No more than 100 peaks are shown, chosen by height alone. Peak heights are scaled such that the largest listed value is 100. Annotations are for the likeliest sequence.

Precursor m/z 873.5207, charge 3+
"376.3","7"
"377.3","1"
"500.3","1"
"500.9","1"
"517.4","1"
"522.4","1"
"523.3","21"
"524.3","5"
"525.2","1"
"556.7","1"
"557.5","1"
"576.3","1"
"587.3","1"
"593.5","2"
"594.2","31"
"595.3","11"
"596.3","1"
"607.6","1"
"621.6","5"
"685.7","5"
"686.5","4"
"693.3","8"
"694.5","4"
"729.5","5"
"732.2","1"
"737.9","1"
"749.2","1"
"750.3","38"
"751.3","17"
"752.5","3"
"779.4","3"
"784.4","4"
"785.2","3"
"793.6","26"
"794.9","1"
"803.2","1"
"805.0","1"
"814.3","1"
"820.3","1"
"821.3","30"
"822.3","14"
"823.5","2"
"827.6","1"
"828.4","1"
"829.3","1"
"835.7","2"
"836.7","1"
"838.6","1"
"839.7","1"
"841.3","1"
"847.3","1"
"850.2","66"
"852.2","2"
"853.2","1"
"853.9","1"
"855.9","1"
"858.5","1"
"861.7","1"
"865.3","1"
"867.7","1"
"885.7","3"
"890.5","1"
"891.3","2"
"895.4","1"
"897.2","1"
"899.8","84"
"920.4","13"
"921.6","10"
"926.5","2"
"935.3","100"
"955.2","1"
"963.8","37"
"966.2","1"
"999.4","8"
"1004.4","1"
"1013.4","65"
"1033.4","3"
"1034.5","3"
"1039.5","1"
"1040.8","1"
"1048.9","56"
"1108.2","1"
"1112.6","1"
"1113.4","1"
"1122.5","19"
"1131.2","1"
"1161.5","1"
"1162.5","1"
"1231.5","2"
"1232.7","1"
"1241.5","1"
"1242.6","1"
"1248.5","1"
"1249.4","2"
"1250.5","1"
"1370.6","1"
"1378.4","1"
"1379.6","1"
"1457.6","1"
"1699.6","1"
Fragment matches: 376.3: y(1) +K[TMT6plex], 523.3: y(2) +F, 594.2: y(3) +A, 693.3: y(4) +V, 750.3: y(5) +G, 821.3: y(6) +A, 920.4: y(7) +V, 1033.4: y(8) +L, 999.4: b(6), 621.6: b(8)(2+) +LE, 685.7: b(9)(2+) +E, 729.5: b(10)(2+) +S, 793.6: b(11)(2+) +Q, 850.2: b(12)(2+) +L, 899.8: b(13)(2+) +V, 935.3: b(14)(2+) +A, 963.8: b(15)(2+) +G, 1013.4: b(16)(2+) +V, 1048.9: b(17)(2+) +A, 1122.5: b(18)(2+) +F, 784.4: b(11)-18(2+), 377.3: y(1) 13C, 524.3: y(2) 13C, 595.3: y(3) 13C, 694.5: y(4) 13C, 751.3: y(5) 13C, 822.3: y(6) 13C
Suggested sequence: [TMT6plex]-K[TMT6plex]VQGGALEESQLVAGVAFK[TMT6plex]
ID confidence: near certain, 99%
Mods: a TMT 6/10/11-plex tag on the N-terminus, a TMT 6/10/11-plex tag on K1 and a TMT 6/10/11-plex tag on K19
Molecular formula: C110[13C]12H203N26[15N]3O33
Calculated monoisotopic mass: 2617.5412 Da
Precursor error: -0.3 ppm
Bonds covered: 12 of 18
From protein: T-complex protein 1 subunit eta (Cct7, P80313)
Species: Mus musculus
Stretches of unproven order: K1-A6, L7-E8

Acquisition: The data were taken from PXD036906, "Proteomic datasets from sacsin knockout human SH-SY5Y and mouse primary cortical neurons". The sample analysed here came from Mus musculus. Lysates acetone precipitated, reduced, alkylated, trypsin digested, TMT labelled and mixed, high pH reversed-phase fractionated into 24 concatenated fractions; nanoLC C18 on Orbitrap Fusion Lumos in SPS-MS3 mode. Protease: trypsin. MS/MS fragmentation: CID. Expect fragment mass errors of up to 0.5 m/z.